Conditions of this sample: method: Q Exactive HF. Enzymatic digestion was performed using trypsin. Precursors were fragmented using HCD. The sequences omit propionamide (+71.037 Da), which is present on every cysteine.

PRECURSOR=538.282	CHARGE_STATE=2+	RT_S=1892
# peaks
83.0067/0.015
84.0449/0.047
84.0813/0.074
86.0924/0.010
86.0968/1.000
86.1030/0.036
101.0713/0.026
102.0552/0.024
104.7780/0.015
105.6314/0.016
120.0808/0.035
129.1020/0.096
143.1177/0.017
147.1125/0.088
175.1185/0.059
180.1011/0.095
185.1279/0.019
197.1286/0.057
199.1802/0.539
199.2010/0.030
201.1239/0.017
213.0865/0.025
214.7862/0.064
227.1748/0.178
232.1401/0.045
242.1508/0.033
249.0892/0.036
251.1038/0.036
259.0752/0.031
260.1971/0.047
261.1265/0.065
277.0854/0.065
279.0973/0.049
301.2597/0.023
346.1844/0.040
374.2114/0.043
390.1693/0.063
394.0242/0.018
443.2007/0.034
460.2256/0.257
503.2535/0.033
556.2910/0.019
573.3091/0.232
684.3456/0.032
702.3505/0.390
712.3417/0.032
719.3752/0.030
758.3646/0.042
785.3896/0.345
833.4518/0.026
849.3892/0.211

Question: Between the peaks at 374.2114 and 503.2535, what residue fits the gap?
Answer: The peaks are 129.0421 apart, matching glutamate (E) with residue mass 129.0426.

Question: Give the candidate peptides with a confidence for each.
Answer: LLM[+15.9949]EINNGR - 0.99

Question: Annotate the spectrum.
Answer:
ion	m/z
Imm-E-H2O	84.0449
Imm-L/I	86.0968
Imm-E	102.0552
y1	175.1185
a2	199.1802
b2	227.1748
y2	232.1401
int(M[+15.9949]E-CO)	249.0892
int(M[+15.9949]E-H2O)	259.0752
int(LM[+15.9949])	261.1265
int(M[+15.9949]E)	277.0854
y3	346.1844
b3	374.2114
int(LM[+15.9949]E)	390.1693
y4-NH3	443.2007
y4	460.2256
b4	503.2535
y5	573.3091
y6-H2O	684.3456
y6	702.3505
y7-CH4SO	785.3896
y7	849.3892

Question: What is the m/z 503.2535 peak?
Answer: The identity of the m/z 503.2535 peak is b4: the first 4 residues (LLME), charge 1+.

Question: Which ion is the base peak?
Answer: That's Imm-L/I at m/z 86.0968, in other words the immonium ion of leucine or isoleucine.